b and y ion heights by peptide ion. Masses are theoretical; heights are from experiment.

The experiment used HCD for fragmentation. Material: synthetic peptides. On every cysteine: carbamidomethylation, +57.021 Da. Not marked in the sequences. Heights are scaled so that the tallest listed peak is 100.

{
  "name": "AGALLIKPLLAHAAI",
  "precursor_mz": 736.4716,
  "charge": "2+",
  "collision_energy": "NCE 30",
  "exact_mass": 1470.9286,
  "data": [[132.1019, 10, "y1"], [200.1030, 33, "b3"], [313.1870, 79, "b4"], [411.2350, 27, "y4"], [426.2711, 100, "b5"], [539.3552, 27, "b6"], [580.3817, 11, "y11^2"], [599.8871, 93, "b12^2"], [635.4057, 83, "b13^2"], [670.9243, 82, "b14^2"], [805.4930, 69, "y8"], [933.5880, 61, "y9"], [990.6710, 16, "b10"], [1046.6721, 46, "y10"], [1061.7081, 77, "b11"], [1159.7561, 18, "y11"]]
}

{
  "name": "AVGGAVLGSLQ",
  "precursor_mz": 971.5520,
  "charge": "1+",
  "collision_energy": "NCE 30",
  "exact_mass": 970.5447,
  "data": [[147.0764, 21, "y1"], [171.1128, 5, "b2"], [228.1343, 5, "b3"], [260.1605, 19, "y2"], [285.1557, 38, "b4"], [347.1925, 6, "y3"], [356.1928, 100, "b5"], [404.2140, 6, "y4"], [455.2613, 76, "b6"], [517.2980, 41, "y5"], [568.3453, 29, "b7"], [616.3665, 9, "y6"], [625.3668, 13, "b8"], [712.3988, 14, "b9"], [801.4465, 4, "y9"], [825.4828, 5, "b10"]]
}

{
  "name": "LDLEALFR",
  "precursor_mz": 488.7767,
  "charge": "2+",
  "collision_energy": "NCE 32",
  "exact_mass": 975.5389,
  "data": [[175.1190, 17, "y1"], [229.1183, 51, "b2"], [322.1874, 15, "y2"], [342.2024, 9, "b3"], [374.7213, 3, "y6^2"], [435.2714, 23, "y3"], [471.2449, 3, "b4"], [506.3085, 100, "y4"], [542.2820, 2, "b5"], [635.3511, 85, "y5"], [748.4352, 90, "y6"], [863.4622, 69, "y7"]]
}

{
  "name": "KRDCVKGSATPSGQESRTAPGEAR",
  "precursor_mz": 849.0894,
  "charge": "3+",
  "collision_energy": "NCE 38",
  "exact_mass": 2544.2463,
  "data": [[175.1190, 38, "y1"], [246.1561, 100, "y2"], [285.2033, 11, "b2"], [400.2303, 12, "b3"], [472.7491, 25, "y9^2"], [529.2729, 16, "y5"], [600.3100, 10, "y6"], [659.3293, 8, "b5"], [701.3577, 12, "y7"], [721.8528, 10, "y14^2"], [879.9219, 23, "y18^2"], [943.9694, 18, "y19^2"], [1131.0323, 12, "y22^2"], [1150.5560, 42, "b22^2"]]
}

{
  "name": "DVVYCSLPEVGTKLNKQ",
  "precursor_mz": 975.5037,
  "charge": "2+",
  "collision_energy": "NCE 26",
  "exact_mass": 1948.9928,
  "data": [[147.0764, 30, "y1"], [215.1026, 26, "b2"], [275.1714, 11, "y2"], [314.1711, 42, "b3"], [477.2344, 19, "b4"], [502.2984, 5, "y4"], [630.3933, 5, "y5"], [637.2650, 14, "b5"], [724.2971, 10, "b6"], [737.3901, 10, "y13^2"], [788.4625, 19, "y7"], [818.9218, 27, "y14^2"], [837.3811, 10, "b7"], [868.4560, 15, "y15^2"], [902.4691, 18, "b16^2"], [917.9902, 11, "y16^2"], [934.4339, 7, "b8"], [1113.6262, 100, "y10"], [1226.7103, 9, "y11"], [1313.7423, 12, "y12"], [1473.7729, 8, "y13"]]
}

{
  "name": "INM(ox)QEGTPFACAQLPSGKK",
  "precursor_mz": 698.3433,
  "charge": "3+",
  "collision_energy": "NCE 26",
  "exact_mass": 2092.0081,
  "data": [[147.1128, 42, "y1"], [228.1343, 54, "b2"], [275.2078, 24, "y2"], [375.1697, 40, "b3"], [516.3140, 60, "y5"], [629.3981, 26, "y6"], [652.3450, 95, "y12^2"], [731.3796, 99, "y14^2"], [757.4567, 35, "y7"], [790.3400, 22, "b7"], [795.9009, 100, "y15^2"], [859.9302, 94, "y16^2"], [933.4479, 95, "y17^2"], [988.5244, 58, "y9"], [990.4693, 33, "y18^2"], [1059.5615, 28, "y10"]]
}

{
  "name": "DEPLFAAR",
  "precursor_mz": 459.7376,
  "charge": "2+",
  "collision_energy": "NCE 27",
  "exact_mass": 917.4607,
  "data": [[175.1190, 3, "y1"], [232.6344, 1, "y4^2"], [245.0768, 16, "b2"], [246.1561, 2, "y2"], [289.1765, 1, "y5^2"], [317.1932, 9, "y3"], [337.7029, 100, "y6^2"], [342.1296, 3, "b3"], [455.2137, 1, "b4"], [464.2616, 51, "y4"], [577.3456, 19, "y5"], [602.2820, 1, "b5"], [674.3984, 53, "y6"]]
}